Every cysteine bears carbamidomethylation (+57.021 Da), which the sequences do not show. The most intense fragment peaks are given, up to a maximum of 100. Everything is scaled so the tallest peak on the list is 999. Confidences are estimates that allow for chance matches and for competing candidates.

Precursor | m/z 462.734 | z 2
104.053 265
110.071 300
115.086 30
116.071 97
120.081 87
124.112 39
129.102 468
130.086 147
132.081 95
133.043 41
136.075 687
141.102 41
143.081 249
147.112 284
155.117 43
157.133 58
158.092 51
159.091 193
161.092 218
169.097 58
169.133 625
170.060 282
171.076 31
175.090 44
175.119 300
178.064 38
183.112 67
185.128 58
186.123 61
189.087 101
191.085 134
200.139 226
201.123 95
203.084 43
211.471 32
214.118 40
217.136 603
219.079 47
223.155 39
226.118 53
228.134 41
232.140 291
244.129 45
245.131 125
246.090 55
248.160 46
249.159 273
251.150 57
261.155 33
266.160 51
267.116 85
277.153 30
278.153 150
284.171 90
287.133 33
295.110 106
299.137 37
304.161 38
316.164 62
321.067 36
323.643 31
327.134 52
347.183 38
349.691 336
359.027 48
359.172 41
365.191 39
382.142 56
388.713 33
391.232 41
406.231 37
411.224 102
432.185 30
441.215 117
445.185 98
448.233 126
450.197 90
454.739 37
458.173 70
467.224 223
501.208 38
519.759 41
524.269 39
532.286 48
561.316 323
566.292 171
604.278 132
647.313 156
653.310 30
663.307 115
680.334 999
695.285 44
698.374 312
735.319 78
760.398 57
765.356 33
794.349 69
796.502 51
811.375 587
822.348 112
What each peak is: {"y1": 175.119, "y2": 304.161, "y3": 467.224, "y4": 566.292, "y5": 680.334, "y6": 811.375, "b2": 245.131, "b3": 359.172, "y1-NH3": 158.092, "y2-NH3": 287.133, "y3-NH3": 450.197, "y5-NH3": 663.307, "y6-NH3": 794.349, "b4-NH3": 441.215, "b5-NH3": 604.278, "a2": 217.136, "Imm-M": 104.053, "Imm-Y": 136.075}
Top candidate: IMNVYER
Match confidence: 0.99
Formula: C40H65N11O12S
Bonds covered: 6 of 6
Order taken from the database: none

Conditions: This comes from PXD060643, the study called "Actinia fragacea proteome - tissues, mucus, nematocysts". The sample is from Actinia fragacea. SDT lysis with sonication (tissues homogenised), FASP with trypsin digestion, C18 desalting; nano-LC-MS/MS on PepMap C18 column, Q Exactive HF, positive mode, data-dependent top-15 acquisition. Sample details: material: nematocysts; extract: SDT buffer protein extract, trypsin digest. Proteins were cut into peptides with trypsin. Measured on Q Exactive HF.